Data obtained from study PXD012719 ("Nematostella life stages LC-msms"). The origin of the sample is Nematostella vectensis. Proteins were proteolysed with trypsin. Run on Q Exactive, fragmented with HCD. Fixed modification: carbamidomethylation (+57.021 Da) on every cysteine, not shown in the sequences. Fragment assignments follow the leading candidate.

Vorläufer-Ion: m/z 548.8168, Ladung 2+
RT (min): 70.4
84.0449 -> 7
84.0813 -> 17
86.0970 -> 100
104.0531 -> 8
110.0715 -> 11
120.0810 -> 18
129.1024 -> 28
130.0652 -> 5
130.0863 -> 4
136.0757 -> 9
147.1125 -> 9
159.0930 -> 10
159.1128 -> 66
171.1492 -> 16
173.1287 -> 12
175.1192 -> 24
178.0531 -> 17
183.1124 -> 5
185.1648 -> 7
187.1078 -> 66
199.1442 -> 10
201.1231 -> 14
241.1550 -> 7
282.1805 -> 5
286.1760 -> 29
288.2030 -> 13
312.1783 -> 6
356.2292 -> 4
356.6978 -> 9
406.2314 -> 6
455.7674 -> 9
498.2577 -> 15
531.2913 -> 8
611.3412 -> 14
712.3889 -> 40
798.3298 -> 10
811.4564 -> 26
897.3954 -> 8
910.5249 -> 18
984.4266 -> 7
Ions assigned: 86.0970: Imm-L/I; 110.0715: Imm-H; 159.0930: Imm-W; 159.1128: a2; 171.1492: VV-CO internal; 173.1287: VT-CO internal; 175.1192: y1; 183.1124: VT-H2O internal; 187.1078: b2; 199.1442: VV internal; 201.1231: VT internal; 286.1760: b3; 312.1783: y2; 356.6978: y5²⁺; 406.2314: y6²⁺; 455.7674: y7²⁺; 498.2577: y3; 611.3412: y4; 712.3889: y5; 811.4564: y6; 910.5249: y7
Peptide matches:
  SVVVTLWHR, confident
PTMs: none
Monoisotopic mass: 1095.6189 Da
Precursor mass error: +0.1 ppm
Share of listed intensity explained: 73%
Backbone bonds with an ion: 7 of 8
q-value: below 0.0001